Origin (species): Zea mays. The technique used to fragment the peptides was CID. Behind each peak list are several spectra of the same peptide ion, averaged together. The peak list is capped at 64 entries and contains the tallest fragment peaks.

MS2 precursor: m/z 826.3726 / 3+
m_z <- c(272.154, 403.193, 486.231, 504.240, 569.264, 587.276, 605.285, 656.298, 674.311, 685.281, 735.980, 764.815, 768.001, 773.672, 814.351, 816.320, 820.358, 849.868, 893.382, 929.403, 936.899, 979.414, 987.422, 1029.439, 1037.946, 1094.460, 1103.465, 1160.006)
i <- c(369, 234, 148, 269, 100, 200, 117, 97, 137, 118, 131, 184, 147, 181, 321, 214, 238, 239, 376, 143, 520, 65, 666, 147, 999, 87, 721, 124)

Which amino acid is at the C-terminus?
Arginine, i.e. R.

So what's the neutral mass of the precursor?
That works out to 2476.096 Da: (m/z − 1.00728) × 3.

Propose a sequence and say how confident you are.
* SAIMTTSSAVDNAGNQIMDEEHR (prob. 99%)

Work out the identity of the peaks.
b3 (272.154); b4 (403.193); b5-H2O (486.231); b5 (504.240); b6-H2O (587.276); b6 (605.285); b7-H2O (674.311); y5 (685.281); y20(3+) (735.980); y13(2+) (764.815); y21(3+) (773.672); y14(2+) (814.351); y6 (816.320); parent-H2O(3+) (820.358); y15(2+) (849.868); y16(2+) (893.382); y7 (929.403); y17(2+) (936.899); y18(2+) (987.422); y19-NH3(2+) (1029.439); y19(2+) (1037.946); y20-H2O(2+) (1094.460); y20(2+) (1103.465); y21(2+) (1160.006)